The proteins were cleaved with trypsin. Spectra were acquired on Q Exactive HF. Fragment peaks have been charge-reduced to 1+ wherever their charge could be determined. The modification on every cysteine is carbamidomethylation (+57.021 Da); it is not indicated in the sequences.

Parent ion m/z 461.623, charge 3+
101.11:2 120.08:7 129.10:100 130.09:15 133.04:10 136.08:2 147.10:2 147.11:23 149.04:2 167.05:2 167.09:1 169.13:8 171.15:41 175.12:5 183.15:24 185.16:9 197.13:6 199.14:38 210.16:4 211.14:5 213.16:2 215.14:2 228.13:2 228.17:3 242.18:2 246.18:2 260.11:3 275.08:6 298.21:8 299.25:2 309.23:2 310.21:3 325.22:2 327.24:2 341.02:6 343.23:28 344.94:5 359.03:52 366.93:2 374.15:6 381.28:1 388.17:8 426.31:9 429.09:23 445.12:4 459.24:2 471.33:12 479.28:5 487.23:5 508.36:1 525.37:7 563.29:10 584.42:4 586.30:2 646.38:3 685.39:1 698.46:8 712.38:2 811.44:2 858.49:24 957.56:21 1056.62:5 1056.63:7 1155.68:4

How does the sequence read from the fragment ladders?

The precursor has m/z 461.623 and charge 3+, which gives a neutral mass of 1381.847 Da.

Reading from the C-terminal end, the y series starts at water plus a proton (19.018):
y1 147.11: +128.09 = K
y2 246.18: +99.07 = V
y3 343.23: +97.05 = P
y4 471.33: +128.10 = K
y5 584.42: +113.09 = L/I
y6 698.46: +114.04 = N
y7 858.49: +160.03 = C(+57.02)
y8 957.56: +99.07 = V
y9 1056.63: +99.07 = V
y10 1155.68: +99.05 = V
Delta (MH+ - last y): 227.17 = tentatively K + V, order unknown

b ladder as read from the N-terminus, with a proton (1.007) as the base:
b2 228.17: +227.16 = tentatively K + V, order unknown
b3 327.24: +99.07 = V
b4 426.31: +99.07 = V
b5 525.37: +99.06 = V

Reading, N- to C-terminus: [227.16]VVVCNLKPVK (unresolved stretches are given as masses). Read L as L or I.

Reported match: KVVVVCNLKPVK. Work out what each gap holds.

227.16 Da is KV, whose residues add up to 227.163.
Whole peptide: calculated 1381.848 Da, measured 1381.847.

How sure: secure, 99%
Fragment annotation: 147.11 is y1, 246.18 is y2, 343.23 is y3, 471.33 is y4, 584.42 is y5, 698.46 is y6, 858.49 is y7, 957.56 is y8, 479.28 is y8²⁺, 1056.63 is y9, 1155.68 is y10, 228.17 is b2, 327.24 is b3, 426.31 is b4, 525.37 is b5, 129.10 is y1-H2O, 130.09 is y1-NH3, 325.22 is y3-H2O, 210.16 is b2-H2O, 211.14 is b2-NH3, 309.23 is b3-H2O, 310.21 is b3-NH3, 101.11 is a1, 299.25 is a3, 298.21 is int. VVV, 374.15 is int. VCN, 388.17 is int. CNL, 487.23 is int. VCNL, 133.04 is immonium C(cam)